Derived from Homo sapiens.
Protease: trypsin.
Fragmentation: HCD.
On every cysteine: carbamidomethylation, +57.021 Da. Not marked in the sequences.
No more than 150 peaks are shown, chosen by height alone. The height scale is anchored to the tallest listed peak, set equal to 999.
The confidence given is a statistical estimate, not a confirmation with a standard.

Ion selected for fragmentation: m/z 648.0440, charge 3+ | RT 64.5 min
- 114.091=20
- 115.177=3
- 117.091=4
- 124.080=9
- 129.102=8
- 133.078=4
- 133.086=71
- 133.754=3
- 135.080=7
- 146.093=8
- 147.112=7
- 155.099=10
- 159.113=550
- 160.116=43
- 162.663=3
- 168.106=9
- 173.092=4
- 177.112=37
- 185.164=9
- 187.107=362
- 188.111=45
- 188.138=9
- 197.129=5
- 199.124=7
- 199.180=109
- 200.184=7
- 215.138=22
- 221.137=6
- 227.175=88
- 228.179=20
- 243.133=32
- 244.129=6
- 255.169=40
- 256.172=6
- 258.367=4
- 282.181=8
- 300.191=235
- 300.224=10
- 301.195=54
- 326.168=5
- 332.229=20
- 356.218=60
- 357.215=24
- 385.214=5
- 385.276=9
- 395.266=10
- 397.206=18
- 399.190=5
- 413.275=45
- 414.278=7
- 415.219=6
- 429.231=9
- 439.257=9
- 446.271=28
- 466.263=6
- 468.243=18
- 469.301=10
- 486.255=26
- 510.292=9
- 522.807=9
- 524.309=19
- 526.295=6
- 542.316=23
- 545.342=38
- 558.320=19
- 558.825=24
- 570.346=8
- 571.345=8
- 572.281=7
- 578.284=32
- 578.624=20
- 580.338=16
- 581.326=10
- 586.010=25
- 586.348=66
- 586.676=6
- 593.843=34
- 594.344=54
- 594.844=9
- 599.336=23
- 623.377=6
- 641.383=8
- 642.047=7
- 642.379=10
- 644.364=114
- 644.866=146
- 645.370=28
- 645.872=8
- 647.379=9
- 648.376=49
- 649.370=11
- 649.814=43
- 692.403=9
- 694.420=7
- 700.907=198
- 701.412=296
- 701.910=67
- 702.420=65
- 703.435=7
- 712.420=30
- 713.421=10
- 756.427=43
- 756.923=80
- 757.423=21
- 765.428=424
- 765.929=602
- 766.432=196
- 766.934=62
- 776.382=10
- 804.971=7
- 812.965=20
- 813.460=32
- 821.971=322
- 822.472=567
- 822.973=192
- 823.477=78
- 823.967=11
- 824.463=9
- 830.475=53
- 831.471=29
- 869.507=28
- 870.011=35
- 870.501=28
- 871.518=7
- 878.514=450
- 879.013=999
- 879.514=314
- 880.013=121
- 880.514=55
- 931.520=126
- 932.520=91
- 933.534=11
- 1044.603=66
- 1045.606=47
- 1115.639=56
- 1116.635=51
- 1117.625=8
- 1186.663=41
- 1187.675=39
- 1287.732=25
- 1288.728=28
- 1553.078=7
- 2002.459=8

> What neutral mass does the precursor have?
The calculation (m/z − 1.00728) × 3 returns 1941.110 Da.

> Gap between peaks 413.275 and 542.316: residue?
Measured gap 129.041 versus residue mass 129.043: a match to glutamate (E).

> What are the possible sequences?
SVLLELTAALTEGVVNGKK (0.99)

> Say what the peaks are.
129.102	y1-H2O
147.112	y1
159.113	a2
160.116	a2 isotope
173.092	int. TA
187.107	b2
188.111	b2 isotope
197.129	int. LT-H2O
199.180	int. LL-CO
200.184	int. LL-CO isotope
215.138	int. LT
227.175	int. LL
228.179	int. LL isotope
243.133	int. LE
244.129	int. TAA
282.181	b3-H2O
300.191	b3
301.195	b3 isotope
332.229	y3
356.218	int. LLE
357.215	int. LTAA
395.266	b4-H2O
413.275	b4
414.278	b4 isotope
415.219	int. ELTA
446.271	y4
466.263	y9++
469.301	int. LLEL
522.807	y10++
524.309	b5-H2O
542.316	b5
545.342	y5
558.320	y11++
558.825	y11++ isotope
586.010	y17+++
593.843	y12++
644.364	y13++
644.866	y13++ isotope
645.370	y13++ 2nd isotope
645.872	y13++ 3rd isotope
700.907	y14++
701.412	y14++ isotope
701.910	y14++ 2nd isotope
756.427	y15-H2O++
756.923	y15-NH3++
757.423	y15-NH3++ isotope
765.428	y15++
765.929	y15++ isotope
766.432	y15++ 2nd isotope
766.934	y15++ 3rd isotope
812.965	y16-H2O++
813.460	y16-H2O++ isotope
821.971	y16++
822.472	y16++ isotope
822.973	y16++ 2nd isotope
823.477	y16++ 3rd isotope
830.475	y8
869.507	y17-H2O++
870.011	y17-H2O++ isotope
878.514	y17++
931.520	y9
932.520	y9 isotope
1044.603	y10
1045.606	y10 isotope
1115.639	y11
1116.635	y11 isotope
1287.732	y13
1288.728	y13 isotope